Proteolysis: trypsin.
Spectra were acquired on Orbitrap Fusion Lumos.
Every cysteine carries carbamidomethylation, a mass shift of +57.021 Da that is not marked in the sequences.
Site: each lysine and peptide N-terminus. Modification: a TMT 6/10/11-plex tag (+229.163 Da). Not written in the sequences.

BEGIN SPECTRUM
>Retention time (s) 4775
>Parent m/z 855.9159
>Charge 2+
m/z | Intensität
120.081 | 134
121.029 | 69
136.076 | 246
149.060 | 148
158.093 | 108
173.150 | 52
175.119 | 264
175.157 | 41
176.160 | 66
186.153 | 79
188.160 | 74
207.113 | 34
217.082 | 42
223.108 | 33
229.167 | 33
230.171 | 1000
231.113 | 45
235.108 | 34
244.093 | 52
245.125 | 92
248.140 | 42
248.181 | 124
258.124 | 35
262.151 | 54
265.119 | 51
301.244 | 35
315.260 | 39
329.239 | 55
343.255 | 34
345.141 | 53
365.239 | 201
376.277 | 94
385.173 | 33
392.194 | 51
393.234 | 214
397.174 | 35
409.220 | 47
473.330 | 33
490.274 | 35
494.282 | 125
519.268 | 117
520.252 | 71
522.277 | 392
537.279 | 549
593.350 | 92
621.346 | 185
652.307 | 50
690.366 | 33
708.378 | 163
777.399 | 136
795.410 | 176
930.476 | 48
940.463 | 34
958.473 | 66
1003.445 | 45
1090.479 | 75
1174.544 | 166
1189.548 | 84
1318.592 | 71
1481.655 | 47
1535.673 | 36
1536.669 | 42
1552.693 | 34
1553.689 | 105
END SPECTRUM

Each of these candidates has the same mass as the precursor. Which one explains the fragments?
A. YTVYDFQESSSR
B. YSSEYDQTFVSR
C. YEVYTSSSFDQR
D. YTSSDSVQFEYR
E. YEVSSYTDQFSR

(E)
b and y ion matches: 6 for A, 4 for B, 8 for C, 4 for D and 16 for E.

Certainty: secure
Assigned peaks: {"230.171": "intact tag", "537.279": "y4", "522.277": "b2", "175.119": "y1", "136.076": "Y immonium", "393.234": "b1", "365.239": "a1", "621.346": "b3", "795.410": "b5", "1174.544": "b8", "708.378": "b4", "777.399": "b5-H2O", "120.081": "F immonium", "494.282": "a2", "519.268": "y4-H2O", "158.093": "y1-NH3", "245.125": "y2-NH3", "593.350": "a3", "1189.548": "y10", "1090.479": "y9", "520.252": "y4-NH3", "1318.592": "y11", "958.473": "b6", "262.151": "y2", "345.141": "int TDQ", "244.093": "int DQ", "392.194": "y3-NH3", "265.119": "int YT", "652.307": "y5", "930.476": "a6", "409.220": "y3", "1003.445": "y8", "217.082": "int TD", "235.108": "int FS", "207.113": "int FS-CO", "940.463": "b6-H2O", "690.366": "b4-H2O"}